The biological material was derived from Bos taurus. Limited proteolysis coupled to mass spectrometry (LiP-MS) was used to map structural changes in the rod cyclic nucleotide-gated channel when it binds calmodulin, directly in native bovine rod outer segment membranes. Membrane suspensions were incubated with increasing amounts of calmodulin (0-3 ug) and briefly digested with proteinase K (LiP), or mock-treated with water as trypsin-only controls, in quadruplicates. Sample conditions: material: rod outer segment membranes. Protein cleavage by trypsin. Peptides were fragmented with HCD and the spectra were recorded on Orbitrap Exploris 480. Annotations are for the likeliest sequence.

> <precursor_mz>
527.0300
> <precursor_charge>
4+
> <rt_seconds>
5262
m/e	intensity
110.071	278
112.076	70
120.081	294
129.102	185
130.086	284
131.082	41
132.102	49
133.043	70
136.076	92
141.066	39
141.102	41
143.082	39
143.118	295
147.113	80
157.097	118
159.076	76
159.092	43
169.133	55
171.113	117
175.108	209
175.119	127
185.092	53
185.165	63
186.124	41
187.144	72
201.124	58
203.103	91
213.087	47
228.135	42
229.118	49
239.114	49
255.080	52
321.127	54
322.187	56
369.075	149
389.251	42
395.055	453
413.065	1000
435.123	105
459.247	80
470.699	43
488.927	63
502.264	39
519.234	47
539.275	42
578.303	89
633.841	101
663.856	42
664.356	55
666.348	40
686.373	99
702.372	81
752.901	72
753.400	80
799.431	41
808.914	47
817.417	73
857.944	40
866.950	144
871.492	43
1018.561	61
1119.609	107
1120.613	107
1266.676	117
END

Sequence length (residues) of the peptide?
17 residues long.

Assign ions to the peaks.
y_1 +R: 175.119
y_2 +F: 322.187
y_3 +H: 459.247
y_5 +NL: 686.373
y_6 +K[Carbamidomethyl]: 871.492
y_7 +F: 1018.561
y_8 +T: 1119.609
y_9 +F: 1266.676
y_9^2+: 633.841
y_11^2+ +TH: 752.901
y_11^3+: 502.264
y_12^2+ +E: 817.417
y_13^2+ +V: 866.950
y_13^3+: 578.303
b_2 +TT: 203.103
b_7: 702.372
y_13-18^2+: 857.944
b_2-18: 185.092
a_2: 175.108
imm H: 110.071
imm F: 120.081
y_11^2+ M+1: 753.400
y_8 M+1: 1120.613

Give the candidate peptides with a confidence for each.
TTGIVETHFTFK[Carbamidomethyl]NLHFR, probability 90%

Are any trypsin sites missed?
None were missed.

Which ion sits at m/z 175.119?
m/z 175.119, ion y_1, the last residue (R), charge 1+.

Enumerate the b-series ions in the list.
b2 and b7.